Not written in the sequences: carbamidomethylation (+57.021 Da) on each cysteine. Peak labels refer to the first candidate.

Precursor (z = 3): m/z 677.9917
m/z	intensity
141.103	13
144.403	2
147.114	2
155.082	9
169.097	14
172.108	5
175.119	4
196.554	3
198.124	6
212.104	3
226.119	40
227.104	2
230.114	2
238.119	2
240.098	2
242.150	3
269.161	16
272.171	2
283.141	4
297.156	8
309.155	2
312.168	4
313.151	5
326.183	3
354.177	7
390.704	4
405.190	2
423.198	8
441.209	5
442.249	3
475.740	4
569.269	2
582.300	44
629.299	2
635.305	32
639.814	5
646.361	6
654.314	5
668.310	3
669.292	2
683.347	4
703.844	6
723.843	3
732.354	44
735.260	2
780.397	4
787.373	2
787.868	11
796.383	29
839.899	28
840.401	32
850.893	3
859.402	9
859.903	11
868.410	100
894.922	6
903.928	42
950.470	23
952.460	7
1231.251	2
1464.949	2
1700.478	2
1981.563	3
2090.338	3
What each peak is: 175.119 [y1 +R] | 272.171 [y2 +P] | 683.347 [y7] | 780.397 [y8 +P] | 390.704 [y8 2+] | 950.470 [y10 +P(+15.99)G] | 475.740 [y10 2+] | 582.300 [y12 2+ +GR] | 639.814 [y13 2+ +D] | 703.844 [y14 2+ +Q] | 732.354 [y15 2+ +G] | 796.383 [y16 2+ +Q] | 839.899 [y17 2+ +S] | 868.410 [y18 2+ +G] | 903.928 [y19 2+ +A] | 952.460 [y20 2+ +P] | 635.305 [y20 3+] | 654.314 [y21 3+ +G] | 226.119 [b3 +AGP] | 297.156 [b4 +A] | 354.177 [b5 +G] | 441.209 [b6 +S] | 569.269 [b7 +Q] | 312.168 [y3-NH3] | 723.843 [y15-NH3 2+] | 787.373 [y16-H2O 2+] | 787.868 [y16-NH3 2+] | 859.402 [y18-H2O 2+] | 859.903 [y18-NH3 2+] | 894.922 [y19-H2O 2+] | 423.198 [b6-H2O] | 198.124 [a3] | 269.161 [a4] | 326.183 [a5] | 141.103 [int. PA-CO] | 155.082 [int. GP] | 169.097 [int. PA] | 283.141 [int. GPAG] | 313.151 [int. PAGS] | 840.401 [y17 2+ 13C]
Proposed peptides:
* AGPAGSQGQDGRP(+15.99)GPP(+15.99)GPSGPR	0.60
* AGPAGSQGQDGRP(+15.99)GPPGP(+15.99)SGPR	0.10
* none of these	0.30

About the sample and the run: The sample was taken from Sparus aurata. Conditions of this sample: material: liver; trial: hypoxia; time: 48 h. Peptides were produced with trypsin as the protease. Analysis was carried out on Q Exactive.